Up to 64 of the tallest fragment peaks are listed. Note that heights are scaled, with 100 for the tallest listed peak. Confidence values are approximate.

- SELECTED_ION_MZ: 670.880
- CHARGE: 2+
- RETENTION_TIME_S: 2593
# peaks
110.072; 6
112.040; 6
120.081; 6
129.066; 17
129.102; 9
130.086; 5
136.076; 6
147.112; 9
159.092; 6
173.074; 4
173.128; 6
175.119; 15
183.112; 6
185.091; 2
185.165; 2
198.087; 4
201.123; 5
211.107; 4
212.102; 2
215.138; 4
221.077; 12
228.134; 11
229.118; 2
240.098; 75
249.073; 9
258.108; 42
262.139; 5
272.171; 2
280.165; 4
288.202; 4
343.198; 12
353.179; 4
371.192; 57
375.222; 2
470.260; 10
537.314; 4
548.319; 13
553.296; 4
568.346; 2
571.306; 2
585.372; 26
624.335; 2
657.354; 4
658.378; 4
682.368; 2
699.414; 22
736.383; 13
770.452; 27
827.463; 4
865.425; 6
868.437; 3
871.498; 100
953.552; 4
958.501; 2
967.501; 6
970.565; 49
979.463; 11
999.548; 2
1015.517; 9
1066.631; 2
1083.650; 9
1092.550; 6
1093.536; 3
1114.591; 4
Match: [Acetyl]-SQLVTANPSIIR - very strong
Explained intensity: 68%; Species: Homo sapiens; Observed mass: 1339.745 Da
What each peak is:
173.128	int VT-CO
175.119	y1
183.112	int VT-H2O
185.091	int PS
201.123	int VT
212.102	int NP
240.098	b2-H2O
258.108	b2
288.202	y2
343.198	a3
353.179	b3-H2O
371.192	b3
470.260	b4
553.296	b5-H2O
568.346	y5-NH3
571.306	b5
585.372	y5
624.335	b6-H2O
699.414	y6
770.452	y7
871.498	y8
970.565	y9
1066.631	y10-NH3
1083.650	y10

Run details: This one is from Homo sapiens. Proteins were digested with trypsin. Precursors were fragmented using HCD.